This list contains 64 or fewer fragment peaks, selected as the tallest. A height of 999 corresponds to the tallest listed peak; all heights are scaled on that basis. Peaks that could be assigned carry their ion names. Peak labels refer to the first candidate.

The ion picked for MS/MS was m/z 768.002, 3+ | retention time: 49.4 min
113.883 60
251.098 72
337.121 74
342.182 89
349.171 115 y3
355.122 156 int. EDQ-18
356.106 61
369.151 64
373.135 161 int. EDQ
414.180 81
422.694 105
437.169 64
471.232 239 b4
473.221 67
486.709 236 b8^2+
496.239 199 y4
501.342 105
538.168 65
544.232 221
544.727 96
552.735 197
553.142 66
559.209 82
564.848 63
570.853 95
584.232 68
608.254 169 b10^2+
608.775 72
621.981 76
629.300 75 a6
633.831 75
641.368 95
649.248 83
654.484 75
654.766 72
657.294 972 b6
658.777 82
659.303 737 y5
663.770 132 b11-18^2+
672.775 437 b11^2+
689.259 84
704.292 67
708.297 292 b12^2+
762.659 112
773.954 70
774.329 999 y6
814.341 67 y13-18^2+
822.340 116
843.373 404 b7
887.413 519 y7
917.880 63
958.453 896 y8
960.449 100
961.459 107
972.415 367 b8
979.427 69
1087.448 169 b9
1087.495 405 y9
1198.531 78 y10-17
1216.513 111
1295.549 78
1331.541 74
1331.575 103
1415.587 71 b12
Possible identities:
1. [Carbamidomethyl]-GRAEGEWEDQEALDYFSDK | unlikely, 30%
2. GRAE[Carbamidomethyl]GEWEDQEALDYFSDK | unlikely, 15%
3. GRAEGE[Carbamidomethyl]WEDQEALDYFSDK | unlikely, 10%
Localization is not certain.

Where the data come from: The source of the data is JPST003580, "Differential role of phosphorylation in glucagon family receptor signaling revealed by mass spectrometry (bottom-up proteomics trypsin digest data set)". Sample organism: Homo sapiens. Conditions of this sample: strain: FreeStyle 293-F; material: cells; treatment: glucagon (1-29); dose: 1 µM; time: 10 min. Protease: trypsin.